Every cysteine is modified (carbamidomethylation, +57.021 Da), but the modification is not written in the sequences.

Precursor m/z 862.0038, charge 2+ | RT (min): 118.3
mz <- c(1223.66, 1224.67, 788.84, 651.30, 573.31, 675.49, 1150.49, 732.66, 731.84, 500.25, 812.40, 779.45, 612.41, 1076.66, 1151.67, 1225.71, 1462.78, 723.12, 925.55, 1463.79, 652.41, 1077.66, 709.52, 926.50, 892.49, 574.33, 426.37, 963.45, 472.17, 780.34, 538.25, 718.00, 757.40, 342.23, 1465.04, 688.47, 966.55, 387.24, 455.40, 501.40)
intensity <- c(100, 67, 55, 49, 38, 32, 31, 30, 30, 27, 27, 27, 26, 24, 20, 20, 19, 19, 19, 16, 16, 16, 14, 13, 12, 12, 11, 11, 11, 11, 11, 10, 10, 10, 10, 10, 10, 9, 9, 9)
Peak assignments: 573.31 (y5), 757.40 (y7), 1223.66 (y11), 612.41 (y11 2+), 387.24 (b4), 500.25 (b5), 966.55 (b9), 1150.49 (b11), 1462.78 (b14), 731.84 (b14 2+), 788.84 (b15 2+), 472.17 (a5), 501.40 (b5 iso1), 574.33 (y5 iso1), 1151.67 (b11 iso1), 1224.67 (y11 iso1), 1463.79 (b14 iso1)
Likeliest peptide: ASDLLPQIQAIKLAIE
Confidence: 0.90
Chemical formula: C78H135N19O24
Calculated monoisotopic mass: 1721.9927 Da
Precursor mass error: +0.2 ppm
Matched intensity: 54%
Bonds covered: 6 of 15
From protein: 13 kDa ribonucleoprotein-associated protein (snu13, O74690)
Protein's organism: Schizosaccharomyces pombe
Measured neutral mass: 1721.993 Da

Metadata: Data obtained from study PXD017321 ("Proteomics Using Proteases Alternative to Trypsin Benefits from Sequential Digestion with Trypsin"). Derived from Schizosaccharomyces pombe OY26. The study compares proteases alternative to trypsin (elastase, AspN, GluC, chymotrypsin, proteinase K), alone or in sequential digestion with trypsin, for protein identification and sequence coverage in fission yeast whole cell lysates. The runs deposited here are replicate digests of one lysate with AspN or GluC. Recorded for this sample: strain: oy26; material: whole cell lysate; extract: in-gel digest with GluC. Digestion protease: Glu-C. Peptides were fragmented with CID and the spectra were recorded on LTQ Orbitrap Elite. Low-resolution MS/MS; allow 0.5 m/z on fragment masses.